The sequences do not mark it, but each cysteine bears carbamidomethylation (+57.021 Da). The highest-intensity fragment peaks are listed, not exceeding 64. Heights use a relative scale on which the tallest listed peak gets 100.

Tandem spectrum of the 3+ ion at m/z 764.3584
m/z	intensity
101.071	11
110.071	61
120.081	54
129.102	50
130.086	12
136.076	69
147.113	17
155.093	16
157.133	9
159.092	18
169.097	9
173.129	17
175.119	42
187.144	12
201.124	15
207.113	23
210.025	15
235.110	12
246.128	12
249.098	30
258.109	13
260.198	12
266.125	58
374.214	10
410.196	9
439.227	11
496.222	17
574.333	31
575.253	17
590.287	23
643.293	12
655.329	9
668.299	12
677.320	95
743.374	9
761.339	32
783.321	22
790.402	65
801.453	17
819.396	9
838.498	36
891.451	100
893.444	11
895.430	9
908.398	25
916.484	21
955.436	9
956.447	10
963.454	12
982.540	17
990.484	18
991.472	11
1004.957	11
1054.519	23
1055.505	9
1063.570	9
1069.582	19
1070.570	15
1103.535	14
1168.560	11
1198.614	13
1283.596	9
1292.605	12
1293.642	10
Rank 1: HQPPDWFTNNYTISTNAER (prob. 90%)
Modified residues: none | Molecular formula: C101H143N29O33 | Calculated monoisotopic mass: 2290.0403 Da | Mass error: +5.7 ppm | Residues whose order the peaks leave open: H1-Q2, P3-D5, T8-N9, T15-E18
Matched peaks: immonium Q 101.071, immonium H 110.071, immonium F 120.081, immonium Y 136.076, immonium W 159.092, internal IS-CO 173.129, y1 175.119, internal IS 201.124, b2-NH3 249.098, b2 266.125, b8-H2O++ 496.222, b5 575.253, y5 590.287, y6 677.320, b6 761.339, y7 790.402, y8 891.451, b7 908.398, y17-NH3++ 1004.957, y9 1054.519, y10 1168.560

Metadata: In terms of species, the sample is from Dreissena rostriformis bugensis. Recorded for this sample: material: digestive gland. The digestion used trypsin. Data were collected on Q Exactive HF-X.